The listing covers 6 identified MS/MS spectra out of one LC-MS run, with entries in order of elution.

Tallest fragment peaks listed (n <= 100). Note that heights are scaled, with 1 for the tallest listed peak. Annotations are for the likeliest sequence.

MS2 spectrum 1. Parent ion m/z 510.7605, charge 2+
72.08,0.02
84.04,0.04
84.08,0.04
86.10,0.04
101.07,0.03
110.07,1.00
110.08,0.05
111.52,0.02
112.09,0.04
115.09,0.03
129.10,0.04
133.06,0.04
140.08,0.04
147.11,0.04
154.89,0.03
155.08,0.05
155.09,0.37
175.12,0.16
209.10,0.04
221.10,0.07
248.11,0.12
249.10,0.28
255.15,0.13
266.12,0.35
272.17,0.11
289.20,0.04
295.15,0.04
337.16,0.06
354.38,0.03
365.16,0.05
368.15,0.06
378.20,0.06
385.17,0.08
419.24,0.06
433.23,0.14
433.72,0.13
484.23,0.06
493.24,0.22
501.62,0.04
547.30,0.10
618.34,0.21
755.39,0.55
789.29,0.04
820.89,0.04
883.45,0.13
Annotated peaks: y1 +R (175.12), y2 +P (272.17), y3 +F (419.24), y4 +Q (547.30), y5 +A (618.34), y6 +H (755.39), y6 2+ (378.20), y7 +Q (883.45), b2 +HQ (266.12), y2-NH3 (255.15), b2-H2O (248.11), b2-NH3 (249.10), b3-H2O (385.17), int HA (209.10), int QHA (337.16), int HAQF (484.23), imm(Q-NH3) (84.04), imm(Q) (101.07), imm(H) (110.07), imm(R-NH3) (112.09)
Peptide call: HQHAQFPR
Match probability: 99%
Precursor mass error: +1.5 ppm; Neutral mass: 1019.506 Da

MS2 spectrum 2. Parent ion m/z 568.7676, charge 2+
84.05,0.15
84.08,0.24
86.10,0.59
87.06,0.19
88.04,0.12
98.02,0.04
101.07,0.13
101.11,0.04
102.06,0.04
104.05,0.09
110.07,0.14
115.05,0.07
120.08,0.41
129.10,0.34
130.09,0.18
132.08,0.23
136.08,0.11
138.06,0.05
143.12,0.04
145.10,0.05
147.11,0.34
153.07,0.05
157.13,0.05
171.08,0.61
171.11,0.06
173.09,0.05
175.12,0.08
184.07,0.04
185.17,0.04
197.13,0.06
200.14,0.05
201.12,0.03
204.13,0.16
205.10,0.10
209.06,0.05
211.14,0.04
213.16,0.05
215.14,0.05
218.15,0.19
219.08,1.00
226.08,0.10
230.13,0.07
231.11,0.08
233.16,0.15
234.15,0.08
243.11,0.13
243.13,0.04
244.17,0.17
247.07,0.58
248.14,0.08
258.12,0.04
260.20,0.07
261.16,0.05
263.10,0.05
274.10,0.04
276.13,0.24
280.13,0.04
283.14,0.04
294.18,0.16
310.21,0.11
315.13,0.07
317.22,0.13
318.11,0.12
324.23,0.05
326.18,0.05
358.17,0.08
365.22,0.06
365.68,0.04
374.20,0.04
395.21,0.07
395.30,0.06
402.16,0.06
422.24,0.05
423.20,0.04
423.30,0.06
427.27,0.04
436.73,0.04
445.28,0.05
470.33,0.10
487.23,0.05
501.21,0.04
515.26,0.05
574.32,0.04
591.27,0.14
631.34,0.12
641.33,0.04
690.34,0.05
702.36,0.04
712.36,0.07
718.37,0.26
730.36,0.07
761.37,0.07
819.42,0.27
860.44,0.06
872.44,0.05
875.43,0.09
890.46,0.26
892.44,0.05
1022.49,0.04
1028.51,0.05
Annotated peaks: y1 +K (147.11), y2 +G (204.13), y3 +L (317.22), y4 +Q (445.28), y5 +E (574.32), y6 +G (631.34), y7 +S (718.37), y8 +T (819.42), y9 +A (890.46), b2 +DM (247.07), b3 +A (318.11), y1-H2O (129.10), y1-NH3 (130.09), y4-H2O (427.27), y9-H2O (872.44), y9-H2O 2+ (436.73), a1 (88.04), a2 (219.08), int SGE (274.10), int GEQ (315.13), int SGEQ (402.16), imm(E-H2O) (84.05), imm(K-NH3) (84.08), imm(L/I) (86.10), imm(Q) (101.07), imm(K) (101.11), imm(E) (102.06), imm(M) (104.05)
Peptide call: DMATSGEQLGK
Match probability: 99%
Precursor mass error: +2.4 ppm; Neutral mass: 1135.521 Da

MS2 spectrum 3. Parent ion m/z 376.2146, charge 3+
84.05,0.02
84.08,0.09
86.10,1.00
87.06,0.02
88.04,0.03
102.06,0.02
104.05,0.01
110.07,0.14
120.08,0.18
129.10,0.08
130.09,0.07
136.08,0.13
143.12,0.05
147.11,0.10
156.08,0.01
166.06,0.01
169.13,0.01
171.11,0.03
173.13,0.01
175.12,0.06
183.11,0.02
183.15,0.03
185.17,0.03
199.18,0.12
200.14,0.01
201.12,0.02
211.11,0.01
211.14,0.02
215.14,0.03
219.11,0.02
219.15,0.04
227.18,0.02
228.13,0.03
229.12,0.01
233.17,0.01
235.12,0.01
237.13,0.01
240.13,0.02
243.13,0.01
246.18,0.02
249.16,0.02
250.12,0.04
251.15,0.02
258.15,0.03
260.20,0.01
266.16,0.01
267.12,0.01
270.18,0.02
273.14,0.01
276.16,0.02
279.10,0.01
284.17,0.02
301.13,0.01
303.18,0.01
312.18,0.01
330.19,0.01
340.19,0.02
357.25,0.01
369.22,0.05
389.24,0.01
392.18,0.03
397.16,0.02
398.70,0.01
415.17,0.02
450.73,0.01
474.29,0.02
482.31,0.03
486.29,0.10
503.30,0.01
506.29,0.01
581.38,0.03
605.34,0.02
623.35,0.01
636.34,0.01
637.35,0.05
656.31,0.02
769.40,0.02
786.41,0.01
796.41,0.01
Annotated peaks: y1 +K (147.11), y2 +E (276.16), y3 +L (389.24), y4 +P (486.29), y5 +H (623.35), y5 2+ (312.18), y6 +Y (786.41), y7 2+ +N (450.73), b2 +LL (227.18), y1-H2O (129.10), y1-NH3 (130.09), y2-H2O (258.15), y5-H2O (605.34), y5-H2O 2+ (303.18), y6-NH3 (769.40), a2 (199.18), int PL-CO (183.15), int LN-CO (200.14), int PL (211.14), int LE-CO (215.14), int LN (228.13), int LE (243.13), int YH-CO (273.14), int YH (301.13), int PLE (340.19), int NYH (415.17), imm(E-H2O) (84.05), imm(K-NH3) (84.08), imm(L/I) (86.10), imm(N) (87.06), imm(E) (102.06), imm(H) (110.07), imm(Y) (136.08)
Peptide call: LLNYHPLEK
Match probability: 99%
Precursor mass error: +3.3 ppm; Neutral mass: 1125.622 Da

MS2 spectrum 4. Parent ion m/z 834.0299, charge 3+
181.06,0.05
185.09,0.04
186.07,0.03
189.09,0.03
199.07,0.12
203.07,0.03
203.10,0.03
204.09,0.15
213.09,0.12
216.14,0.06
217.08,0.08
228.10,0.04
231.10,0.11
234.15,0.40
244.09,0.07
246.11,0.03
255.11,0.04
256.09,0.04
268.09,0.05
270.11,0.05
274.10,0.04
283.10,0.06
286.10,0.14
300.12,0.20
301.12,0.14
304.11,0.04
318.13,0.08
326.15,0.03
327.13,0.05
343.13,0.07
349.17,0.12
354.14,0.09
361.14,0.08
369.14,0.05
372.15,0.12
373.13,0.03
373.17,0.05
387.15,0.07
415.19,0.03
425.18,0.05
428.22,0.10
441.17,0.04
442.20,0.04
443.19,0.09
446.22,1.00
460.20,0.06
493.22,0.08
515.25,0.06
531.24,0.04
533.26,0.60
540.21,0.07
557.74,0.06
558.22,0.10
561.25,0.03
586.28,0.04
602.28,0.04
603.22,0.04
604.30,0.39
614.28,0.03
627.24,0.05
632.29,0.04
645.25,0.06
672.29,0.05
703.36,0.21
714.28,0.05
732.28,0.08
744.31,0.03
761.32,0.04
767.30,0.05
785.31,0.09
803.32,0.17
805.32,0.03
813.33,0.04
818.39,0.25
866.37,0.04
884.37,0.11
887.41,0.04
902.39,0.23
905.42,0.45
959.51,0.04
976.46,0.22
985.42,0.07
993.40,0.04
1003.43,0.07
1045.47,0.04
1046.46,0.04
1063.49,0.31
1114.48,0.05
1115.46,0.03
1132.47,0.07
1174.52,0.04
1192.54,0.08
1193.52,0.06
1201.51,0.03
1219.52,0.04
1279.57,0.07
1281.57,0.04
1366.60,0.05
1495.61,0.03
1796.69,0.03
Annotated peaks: y2 +SK (234.15), y3 +D (349.17), y4 +P (446.22), y5 +S (533.26), y6 +A (604.30), b4 (301.12), b5 +A (372.15), b6 +A (443.19), b7 +D (558.22), b8 +S (645.25), b9 +S (732.28), b10 +A (803.32), y2-H2O (216.14), y4-H2O (428.22), y5-H2O (515.25), y6-H2O (586.28), b4-H2O (283.10), b5-H2O (354.14), b6-H2O (425.18), b7-H2O (540.21), b8-H2O (627.24), b9-H2O (714.28), b10-H2O (785.31), a6 (415.19), int SP (185.09), int TS (189.09), int ES-H2O (199.07), int DS (203.07), int TT (203.10), int PD (213.09), int ES (217.08), int SSA-H2O (228.10), int TE (231.10), int AGD (244.09), int SSA (246.11), int ADS-H2O (256.09), int ADS (274.10), int SSE-H2O (286.10), int SPD (300.12), int SSE (304.11), int TES (318.13), int ADSS (361.14), int DAAD (373.13), int SPDS (387.15)
Peptide call: GAGDAADSSATTESLGTSSETASPDSK
Match probability: 90%
Precursor mass error: -2.1 ppm; Neutral mass: 2499.068 Da

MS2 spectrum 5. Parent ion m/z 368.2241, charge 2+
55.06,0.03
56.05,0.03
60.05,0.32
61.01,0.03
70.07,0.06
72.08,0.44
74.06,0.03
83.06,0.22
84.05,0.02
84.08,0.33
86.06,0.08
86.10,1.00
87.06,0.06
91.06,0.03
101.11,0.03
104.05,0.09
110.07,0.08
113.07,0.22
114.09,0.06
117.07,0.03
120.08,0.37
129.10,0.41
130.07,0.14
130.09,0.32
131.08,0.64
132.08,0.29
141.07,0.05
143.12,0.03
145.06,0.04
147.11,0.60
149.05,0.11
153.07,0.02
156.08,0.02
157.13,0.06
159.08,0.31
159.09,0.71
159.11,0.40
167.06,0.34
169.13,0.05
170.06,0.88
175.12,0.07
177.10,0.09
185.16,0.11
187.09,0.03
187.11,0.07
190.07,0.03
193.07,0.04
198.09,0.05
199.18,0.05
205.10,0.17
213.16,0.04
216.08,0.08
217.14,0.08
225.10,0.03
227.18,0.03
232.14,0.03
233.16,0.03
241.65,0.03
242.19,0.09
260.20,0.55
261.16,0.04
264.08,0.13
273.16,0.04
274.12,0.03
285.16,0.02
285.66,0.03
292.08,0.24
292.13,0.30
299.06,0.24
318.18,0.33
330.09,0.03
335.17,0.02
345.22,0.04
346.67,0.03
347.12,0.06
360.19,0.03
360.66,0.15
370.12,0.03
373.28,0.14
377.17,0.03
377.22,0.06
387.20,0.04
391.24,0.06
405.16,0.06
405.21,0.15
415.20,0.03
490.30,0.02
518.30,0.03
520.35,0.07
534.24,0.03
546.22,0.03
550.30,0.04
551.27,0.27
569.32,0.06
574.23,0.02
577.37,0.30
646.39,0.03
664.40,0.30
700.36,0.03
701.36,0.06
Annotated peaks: y1 +K (147.11), y2 +L (260.20), y3 +L (373.28), y4 +F (520.35), y5 +G (577.37), y6 +S (664.40), b2 +AS (159.08), y1-H2O (129.10), y1-NH3 (130.09), y2-H2O (242.19), y6-H2O (646.39), b2-H2O (141.07), b3-H2O (198.09), a2 (131.08), int SGF-H2O (274.12), int SGF (292.13), int GFL (318.18), int SGFL (405.21), imm(S) (60.05), imm(K-NH3) (84.08), imm(L/I) (86.10), imm(K) (101.11), imm(F) (120.08)
Peptide call: ASGFLLK
Match probability: 99%
Precursor mass error: +1.3 ppm; Neutral mass: 734.434 Da

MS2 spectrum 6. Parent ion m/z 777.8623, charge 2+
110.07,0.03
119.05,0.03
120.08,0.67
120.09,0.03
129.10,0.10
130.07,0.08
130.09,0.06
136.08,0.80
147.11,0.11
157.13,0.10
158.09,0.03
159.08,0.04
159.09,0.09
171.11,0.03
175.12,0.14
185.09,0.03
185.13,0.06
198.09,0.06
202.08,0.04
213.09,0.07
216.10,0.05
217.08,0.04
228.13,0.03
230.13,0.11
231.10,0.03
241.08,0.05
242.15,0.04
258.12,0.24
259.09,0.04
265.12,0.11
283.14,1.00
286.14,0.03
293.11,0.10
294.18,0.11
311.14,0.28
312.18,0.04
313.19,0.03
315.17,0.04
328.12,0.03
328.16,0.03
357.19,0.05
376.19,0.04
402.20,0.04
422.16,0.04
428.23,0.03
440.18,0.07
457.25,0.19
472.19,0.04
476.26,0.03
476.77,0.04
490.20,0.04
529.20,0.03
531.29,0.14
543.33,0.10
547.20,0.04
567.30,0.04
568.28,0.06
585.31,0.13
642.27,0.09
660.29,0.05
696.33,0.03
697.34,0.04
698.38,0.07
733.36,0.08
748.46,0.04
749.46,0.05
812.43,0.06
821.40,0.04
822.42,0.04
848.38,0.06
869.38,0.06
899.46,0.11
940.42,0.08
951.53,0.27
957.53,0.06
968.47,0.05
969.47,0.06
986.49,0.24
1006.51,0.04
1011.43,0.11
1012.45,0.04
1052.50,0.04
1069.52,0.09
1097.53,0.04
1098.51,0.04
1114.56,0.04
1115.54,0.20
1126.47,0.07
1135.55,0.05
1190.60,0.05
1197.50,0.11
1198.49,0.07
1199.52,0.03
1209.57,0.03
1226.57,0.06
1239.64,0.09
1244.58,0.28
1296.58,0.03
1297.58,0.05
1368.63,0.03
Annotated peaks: y1 +K (147.11), y2 +F (294.18), y3 +Y (457.25), y4 +Q (585.31), y5 +L (698.38), y6 +N (812.43), y7 +S (899.46), y8 +S (986.49), y9 +E (1115.54), y10 +E (1244.58), b2 +FY (311.14), b3 +E (440.18), y1-H2O (129.10), y1-NH3 (130.09), y4-H2O (567.30), y4-NH3 (568.28), y8-NH3 (969.47), y9-H2O (1097.53), y9-NH3 (1098.51), y10-H2O (1226.57), a2 (283.14), int SN (202.08), int ES (217.08), int NL (228.13), int EE-CO (231.10), int EE-H2O (241.08), int LQ (242.15), int EE (259.09), int YE-CO (265.12), int YE (293.11), int SNL (315.17), int SSNL (402.20), int YEE (422.16), imm(F) (120.08), imm(Y) (136.08)
Peptide call: FYEESSNLQYFK
Match probability: 99%
Precursor mass error: +4.0 ppm; Neutral mass: 1553.710 Da

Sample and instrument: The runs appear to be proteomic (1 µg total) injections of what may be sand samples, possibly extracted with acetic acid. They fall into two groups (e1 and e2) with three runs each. Digestion of the proteins employed trypsin. Fragmentation by HCD.